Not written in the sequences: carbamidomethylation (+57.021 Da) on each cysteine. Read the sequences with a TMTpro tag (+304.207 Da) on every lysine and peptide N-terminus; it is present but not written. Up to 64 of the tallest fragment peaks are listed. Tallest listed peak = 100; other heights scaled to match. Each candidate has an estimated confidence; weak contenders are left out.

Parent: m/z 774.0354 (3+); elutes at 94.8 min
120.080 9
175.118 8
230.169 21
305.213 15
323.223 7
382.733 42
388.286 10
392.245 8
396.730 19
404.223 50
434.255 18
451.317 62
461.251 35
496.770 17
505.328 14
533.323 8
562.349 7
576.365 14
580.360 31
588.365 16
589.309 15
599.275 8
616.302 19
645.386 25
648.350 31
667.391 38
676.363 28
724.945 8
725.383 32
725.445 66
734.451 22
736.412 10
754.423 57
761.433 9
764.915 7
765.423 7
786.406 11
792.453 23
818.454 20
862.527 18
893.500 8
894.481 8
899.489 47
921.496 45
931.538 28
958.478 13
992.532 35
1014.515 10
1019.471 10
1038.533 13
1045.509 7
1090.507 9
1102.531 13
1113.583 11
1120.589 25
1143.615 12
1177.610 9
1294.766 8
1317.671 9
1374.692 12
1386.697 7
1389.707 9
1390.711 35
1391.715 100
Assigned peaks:
m/z 451.32: y1 +K
m/z 580.36: y2 +E
m/z 667.39: y3 +S
m/z 754.42: y4 +S
m/z 958.48: y6 +GM[Oxidation]
m/z 1045.51: y7 +S
m/z 1102.53: y8 +G
m/z 392.25: b1 +S
m/z 505.33: b2 +L
m/z 576.37: b3 +A
m/z 1019.47: b6 +S[Phospho]FE
m/z 1090.51: b7 +A
m/z 562.35: y2-H2O
m/z 736.41: y4-H2O
m/z 894.48: y6-CH4SO
m/z 1038.53: y8-CH4SO
m/z 645.39: b4-H3PO4
m/z 792.45: b5-H3PO4
m/z 921.50: b6-H3PO4
m/z 992.53: b7-H3PO4
m/z 1120.59: b8-H3PO4
m/z 1177.61: b9-H3PO4
m/z 120.08: imm. F
m/z 305.21: whole tag
Putative peptide: SLAS[Phospho]FEAQGSGM[Oxidation]SSEK, 98%
Mods: phosphorylation on S4 and oxidation on M12
Molecular formula: C82[13C]14H157N20[15N]4O37PS
Calculated mass: 2319.0951 Da
Intensity explained: 37%
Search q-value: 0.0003
Stretches of unproven order: S4-E6, G11-M12

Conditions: Recorded for this sample: fraction: 6. The proteins had been digested by trypsin. The fragmentation method was HCD.